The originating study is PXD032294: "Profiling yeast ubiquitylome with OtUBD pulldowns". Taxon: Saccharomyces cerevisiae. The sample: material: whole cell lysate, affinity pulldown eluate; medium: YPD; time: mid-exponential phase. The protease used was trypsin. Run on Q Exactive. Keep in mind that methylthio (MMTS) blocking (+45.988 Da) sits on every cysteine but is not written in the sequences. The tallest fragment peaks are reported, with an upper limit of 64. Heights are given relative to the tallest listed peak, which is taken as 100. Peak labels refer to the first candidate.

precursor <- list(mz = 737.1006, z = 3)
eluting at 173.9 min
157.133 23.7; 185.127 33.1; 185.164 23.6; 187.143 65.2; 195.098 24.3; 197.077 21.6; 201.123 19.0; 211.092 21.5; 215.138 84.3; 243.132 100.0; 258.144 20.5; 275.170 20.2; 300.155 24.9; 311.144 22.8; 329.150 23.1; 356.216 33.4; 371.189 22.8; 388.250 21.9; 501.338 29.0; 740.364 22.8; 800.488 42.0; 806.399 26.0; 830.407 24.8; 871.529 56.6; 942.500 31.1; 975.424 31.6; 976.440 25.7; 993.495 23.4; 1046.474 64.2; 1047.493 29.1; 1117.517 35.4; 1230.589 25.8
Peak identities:
275.170: y_2 +QK
388.250: y_3 +I
501.338: y_4 +L
800.488: y_7 +DAL
871.529: y_8 +A
185.127: b_2 +AI
942.500: b_9
258.144: y_2-NH3
157.133: a_2
300.155: VEA internal
371.189: LADA internal
Leading candidate: AIPIVEAM(ox)TALVLADALLIQK
Probability correct: 0.90
Could also be: n/a
Modifications: oxidation on M8 | Formula: C101H177N23O29S | Calculated monoisotopic mass: 2208.2803 Da | Matched intensity: 30% | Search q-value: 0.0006 | Protein match: Chorismate synthase ARO2 (ARO2, P28777) | Protein positions: 346-366 | Organism: Saccharomyces cerevisiae | Order not shown by the fragments: A1-I2, P3-T9, A10-L13, D15-L17, Q20-K21